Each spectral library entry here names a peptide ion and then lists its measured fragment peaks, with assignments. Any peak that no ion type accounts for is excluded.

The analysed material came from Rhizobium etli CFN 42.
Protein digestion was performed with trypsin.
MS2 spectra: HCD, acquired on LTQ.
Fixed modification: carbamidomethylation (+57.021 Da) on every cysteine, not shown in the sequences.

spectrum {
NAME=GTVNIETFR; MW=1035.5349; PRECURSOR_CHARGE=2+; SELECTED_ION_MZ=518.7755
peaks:
120.081: 7 F immonium; 131.082: 8 a2; 159.077: 9 b2;
173.129: 6 TV-CO internal; 175.119: 35 y1; 201.124: 5 TV internal;
203.103: 8 ET-CO internal; 213.088: 5 ET-H2O internal; 214.119: 14 VN internal;
231.098: 11 ET internal; 240.135: 20 b3-H2O; 258.145: 8 b3;
322.189: 4 y2; 372.189: 5 b4; 423.236: 22 y3;
534.268: 4 y4-H2O; 552.279: 57 y4; 665.363: 37 y5;
762.380: 14 y6-NH3; 779.406: 100 y6; 861.451: 5 y7-NH3;
878.474: 21 y7
}
Confidence in the match: confident, 99%

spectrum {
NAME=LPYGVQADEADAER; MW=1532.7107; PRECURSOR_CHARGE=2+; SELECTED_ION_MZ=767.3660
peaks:
136.076: 18 Y immonium; 175.119: 43 y1; 183.150: 34 a2;
211.144: 29 b2; 233.129: 32 PY-CO internal; 261.124: 19 PY internal;
318.145: 31 PYG internal; 374.207: 10 b3; 375.199: 41 y3;
417.214: 23 PYGV internal; 431.230: 17 b4; 490.230: 12 y4;
502.304: 21 a5; 530.298: 7 b5; 561.263: 14 y5;
662.294: 9 y12²⁺; 690.308: 33 y6; 710.822: 64 y13²⁺;
758.852: 10 precursor-NH3²⁺; 805.335: 37 y7; 876.370: 67 y8;
986.413: 13 y9-H2O; 987.408: 28 y9-NH3; 1004.429: 89 y9;
1103.496: 28 y10; 1160.521: 100 y11; 1323.584: 78 y12;
1420.639: 12 y13
}
Confidence in the match: confident, 99%

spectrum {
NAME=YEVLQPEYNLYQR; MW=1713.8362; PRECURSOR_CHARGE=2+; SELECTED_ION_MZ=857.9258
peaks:
136.076: 6 Y immonium; 175.119: 4 y1; 185.165: 3 VL-CO internal;
213.160: 4 VL internal; 229.119: 2 EV internal; 242.151: 4 LQ internal;
265.119: 9 a2; 293.114: 40 b2; 303.178: 2 y2;
341.219: 4 VLQ internal; 342.203: 1 EVL internal; 392.182: 26 b3;
466.241: 3 y3; 477.272: 2 a4; 505.266: 4 b4;
520.244: 2 EYNL internal; 541.768: 2 y8²⁺; 579.327: 1 y4;
596.792: 3 y9-H2O²⁺; 633.326: 2 b5; 693.370: 3 y5;
985.476: 3 y7; 1065.505: 3 y8-NH3; 1082.528: 100 y8;
1192.577: 2 y9-H2O; 1193.564: 8 y9-NH3; 1210.588: 16 y9;
1323.673: 10 y10; 1422.743: 3 y11
}
Confidence in the match: confident, 99%